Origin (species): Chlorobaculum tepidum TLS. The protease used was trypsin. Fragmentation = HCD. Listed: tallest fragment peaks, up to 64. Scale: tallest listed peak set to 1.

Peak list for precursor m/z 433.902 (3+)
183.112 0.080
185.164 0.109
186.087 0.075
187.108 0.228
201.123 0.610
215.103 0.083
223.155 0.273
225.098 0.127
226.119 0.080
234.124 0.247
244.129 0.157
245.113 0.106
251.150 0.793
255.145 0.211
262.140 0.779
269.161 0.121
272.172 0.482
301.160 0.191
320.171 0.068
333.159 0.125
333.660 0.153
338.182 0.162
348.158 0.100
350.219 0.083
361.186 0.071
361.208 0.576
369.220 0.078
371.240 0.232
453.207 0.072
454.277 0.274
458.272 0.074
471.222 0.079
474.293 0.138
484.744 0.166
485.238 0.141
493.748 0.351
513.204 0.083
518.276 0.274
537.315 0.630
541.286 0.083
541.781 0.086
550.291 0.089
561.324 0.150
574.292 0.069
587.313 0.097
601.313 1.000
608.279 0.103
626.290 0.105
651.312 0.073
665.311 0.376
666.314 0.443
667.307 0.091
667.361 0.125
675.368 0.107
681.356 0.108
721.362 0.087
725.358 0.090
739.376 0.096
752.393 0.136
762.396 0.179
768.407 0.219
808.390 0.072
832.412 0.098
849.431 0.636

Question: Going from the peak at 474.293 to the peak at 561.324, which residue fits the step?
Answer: Peak-to-peak difference 87.031; matches serine (S), residue mass 87.032.

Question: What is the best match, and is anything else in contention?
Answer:
#1 TVLHSSNSLVDK [near certain, 99%]

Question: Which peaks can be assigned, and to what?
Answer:
262.14	y2
361.21	y3
474.29	y4
561.32	y5
675.37	y6
762.40	y7
849.43	y8
493.75	y9²⁺
550.29	y10²⁺
201.12	b2
739.38	b7
244.13	y2-H2O
245.11	y2-NH3
832.41	y8-NH3
484.74	y9-H2O²⁺
485.24	y9-NH3²⁺
541.29	y10-H2O²⁺
541.78	y10-NH3²⁺
183.11	b2-H2O
721.36	b7-H2O
361.19	b7-H2O²⁺
808.39	b8-H2O
320.17	int LHS-H2O
338.18	int LHS
350.22	int VLH
Likely interfering peptide: SIM(ox)M(ox)VPR [z=2] - y2 272.17, b3 348.16, y3 371.24, y4 518.28, y5 665.31